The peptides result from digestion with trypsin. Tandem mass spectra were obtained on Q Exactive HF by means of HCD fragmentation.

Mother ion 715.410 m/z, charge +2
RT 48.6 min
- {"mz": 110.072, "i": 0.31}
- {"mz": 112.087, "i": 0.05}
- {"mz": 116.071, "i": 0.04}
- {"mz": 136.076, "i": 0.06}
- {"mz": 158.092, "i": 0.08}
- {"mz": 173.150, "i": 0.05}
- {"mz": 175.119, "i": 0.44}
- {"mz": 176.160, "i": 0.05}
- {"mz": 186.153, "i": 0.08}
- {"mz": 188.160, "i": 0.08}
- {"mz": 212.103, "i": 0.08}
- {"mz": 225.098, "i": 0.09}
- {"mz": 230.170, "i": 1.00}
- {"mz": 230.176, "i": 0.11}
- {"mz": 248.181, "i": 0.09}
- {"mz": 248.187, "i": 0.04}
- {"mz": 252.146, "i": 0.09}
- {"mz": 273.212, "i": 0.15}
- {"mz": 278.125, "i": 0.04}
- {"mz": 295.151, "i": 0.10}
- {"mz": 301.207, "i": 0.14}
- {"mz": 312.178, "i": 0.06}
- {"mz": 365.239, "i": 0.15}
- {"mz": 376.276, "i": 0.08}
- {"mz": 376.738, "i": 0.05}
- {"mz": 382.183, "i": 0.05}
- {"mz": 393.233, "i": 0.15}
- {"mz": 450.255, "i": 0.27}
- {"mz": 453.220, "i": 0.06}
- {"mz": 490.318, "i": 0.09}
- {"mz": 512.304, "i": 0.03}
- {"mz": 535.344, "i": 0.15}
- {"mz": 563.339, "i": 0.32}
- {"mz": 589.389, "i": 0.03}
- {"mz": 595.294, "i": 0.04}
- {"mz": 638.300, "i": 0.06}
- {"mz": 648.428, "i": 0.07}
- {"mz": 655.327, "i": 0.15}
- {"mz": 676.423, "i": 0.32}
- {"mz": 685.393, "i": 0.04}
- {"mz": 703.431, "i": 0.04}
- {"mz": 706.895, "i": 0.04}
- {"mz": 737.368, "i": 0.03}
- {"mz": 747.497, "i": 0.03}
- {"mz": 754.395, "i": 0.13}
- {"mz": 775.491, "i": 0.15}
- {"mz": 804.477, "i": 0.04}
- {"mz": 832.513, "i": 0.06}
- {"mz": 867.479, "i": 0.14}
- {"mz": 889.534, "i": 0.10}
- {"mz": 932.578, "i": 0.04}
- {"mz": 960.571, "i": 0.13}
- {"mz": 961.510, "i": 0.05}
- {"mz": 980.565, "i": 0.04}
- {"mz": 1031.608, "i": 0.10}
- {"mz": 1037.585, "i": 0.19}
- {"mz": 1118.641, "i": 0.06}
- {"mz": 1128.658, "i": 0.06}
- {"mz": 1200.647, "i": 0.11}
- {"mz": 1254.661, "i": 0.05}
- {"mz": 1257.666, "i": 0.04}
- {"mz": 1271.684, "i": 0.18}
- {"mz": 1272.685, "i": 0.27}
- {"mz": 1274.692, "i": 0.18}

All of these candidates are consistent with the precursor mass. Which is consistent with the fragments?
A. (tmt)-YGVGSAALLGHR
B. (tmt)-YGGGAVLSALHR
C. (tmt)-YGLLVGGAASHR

Answer C: (tmt)-YGLLVGGAASHR. Totals of matched b and y ions: 7 for A, 7 for B and 17 for C.

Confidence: 99%
Fragment ions: 175.119 y1 +R | 312.178 y2 +H | 655.327 y7 | 754.395 y8 +V | 867.479 y9 +L | 980.565 y10 +L | 1037.585 y11 +G | 393.233 b1 +(tmt)-Y | 450.255 b2 +G | 563.339 b3 +L | 676.423 b4 +L | 775.491 b5 +V | 832.513 b6 +G | 889.534 b7 +G | 960.571 b8 +A | 1031.608 b9 +A | 1118.641 b10 +S | 158.092 y1-17 | 295.151 y2-17 | 382.183 y3-17 | 453.220 y4-17 | 638.300 y7-17 | 737.368 y8-17 | 365.239 a1 | 535.344 a3 | 648.428 a4 | 747.497 a5 | 932.578 a8 | 706.895 precursor-17(2+) | 225.098 int(SH) | 110.072 imm(H) | 112.087 imm(R-17) | 136.076 imm(Y) | 230.170 cleaved tag